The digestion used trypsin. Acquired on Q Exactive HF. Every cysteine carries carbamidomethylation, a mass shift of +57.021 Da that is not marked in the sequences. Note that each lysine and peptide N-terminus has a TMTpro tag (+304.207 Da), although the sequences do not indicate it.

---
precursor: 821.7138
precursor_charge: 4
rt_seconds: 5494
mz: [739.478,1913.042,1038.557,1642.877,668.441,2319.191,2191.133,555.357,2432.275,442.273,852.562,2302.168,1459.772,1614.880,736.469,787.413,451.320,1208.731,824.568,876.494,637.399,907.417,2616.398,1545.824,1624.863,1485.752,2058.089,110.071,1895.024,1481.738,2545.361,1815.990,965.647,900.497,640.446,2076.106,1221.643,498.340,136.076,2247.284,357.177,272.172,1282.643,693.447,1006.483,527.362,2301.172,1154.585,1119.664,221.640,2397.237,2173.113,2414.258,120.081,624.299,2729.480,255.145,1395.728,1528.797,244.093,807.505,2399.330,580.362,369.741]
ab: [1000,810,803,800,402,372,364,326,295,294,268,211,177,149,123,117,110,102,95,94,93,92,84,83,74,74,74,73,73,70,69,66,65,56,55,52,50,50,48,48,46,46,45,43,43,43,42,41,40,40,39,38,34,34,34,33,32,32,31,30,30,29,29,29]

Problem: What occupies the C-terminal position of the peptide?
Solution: Arginine, written R.

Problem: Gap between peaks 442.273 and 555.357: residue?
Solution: A difference of 113.084 is observed; it matches leucine or isoleucine (L/I), residue mass 113.084.

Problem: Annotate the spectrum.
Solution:
- y2+ +PR, 272.172
- y4+ +LL, 498.340
- y6+ +CE, 787.413
- y7+ +L, 900.497
- y12+, 1459.772
- y15+ +SLR, 1815.990
- y16+ +P, 1913.042
- y17+ +Y, 2076.106
- y17++, 1038.557
- y18+ +D, 2191.133
- y19+ +Q, 2319.191
- y20+ +L, 2432.275
- y21+ +I, 2545.361
- y22+ +A, 2616.398
- y23+ +L, 2729.480
- b1+ +H, 442.273
- b1++, 221.640
- b2+ +I, 555.357
- b3+ +L, 668.441
- b4+ +A, 739.478
- b5+ +I, 852.562
- b6+ +L, 965.647
- b8+ +QD, 1208.731
- b17+, 2247.284
- y2-NH3+, 255.145
- y16-H2O+, 1895.024
- y17-H2O+, 2058.089
- y18-H2O+, 2173.113
- y19-H2O+, 2301.172
- y19-NH3+, 2302.168
- y20-H2O+, 2414.258
- a2+, 527.362
- a3+, 640.446
- a5+, 824.568
- internal QD, 244.093
- internal LQD, 357.177
- H immonium, 110.071
- Y immonium, 136.076

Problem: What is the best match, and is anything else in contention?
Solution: HILAILQDYPSLRPPIDHLCELLPR
Confidence: 99%

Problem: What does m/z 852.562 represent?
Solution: The ion observed at m/z 852.562 is b5+. It represents the first 5 residues (HILAI), charge 1+.

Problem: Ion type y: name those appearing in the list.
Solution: y2, y4, y6, y7, y12, y15, y16, y17, y18, y19, y20, y21, y22 and y23.

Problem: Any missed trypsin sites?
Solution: It has none.